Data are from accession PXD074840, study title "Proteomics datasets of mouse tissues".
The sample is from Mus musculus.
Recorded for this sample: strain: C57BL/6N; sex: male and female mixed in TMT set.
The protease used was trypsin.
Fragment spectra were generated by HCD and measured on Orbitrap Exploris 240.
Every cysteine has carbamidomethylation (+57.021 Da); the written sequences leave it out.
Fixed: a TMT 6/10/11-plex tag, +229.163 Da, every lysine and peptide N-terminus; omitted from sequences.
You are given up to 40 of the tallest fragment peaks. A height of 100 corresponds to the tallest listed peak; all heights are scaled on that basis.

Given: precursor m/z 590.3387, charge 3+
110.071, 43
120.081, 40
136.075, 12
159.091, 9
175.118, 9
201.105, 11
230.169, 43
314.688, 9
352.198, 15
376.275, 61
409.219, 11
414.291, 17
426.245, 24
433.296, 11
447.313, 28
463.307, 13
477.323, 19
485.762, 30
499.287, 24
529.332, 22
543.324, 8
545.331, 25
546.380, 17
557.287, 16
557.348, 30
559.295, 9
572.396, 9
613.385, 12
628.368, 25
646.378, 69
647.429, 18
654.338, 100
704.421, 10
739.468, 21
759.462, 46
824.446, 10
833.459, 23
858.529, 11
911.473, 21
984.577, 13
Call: AIMTLVSGIPMGPPR (confident)
Molecular formula: C76[13C]4H138N19[15N]O20S2
Calculated monoisotopic mass: 1767.9942 Da
Mass error: +0.0 ppm
Matched intensity: 48%
Cleavages seen: 10 of 14
Protein's organism: Mus musculus
Order taken from the database: A1-I2, G8-I9, G12-P14
Identified fragments: {"y1": 175.118, "whole tag": 230.169, "y3-NH3": 352.198, "y4-NH3": 409.219, "b2": 414.291, "y4": 426.245, "b3": 545.331, "y5": 557.287, "b4-H2O": 628.368, "b4": 646.378, "y6": 654.338, "b5": 759.462, "y8": 824.446, "b6": 858.529, "y9": 911.473, "b8-H2O": 984.577}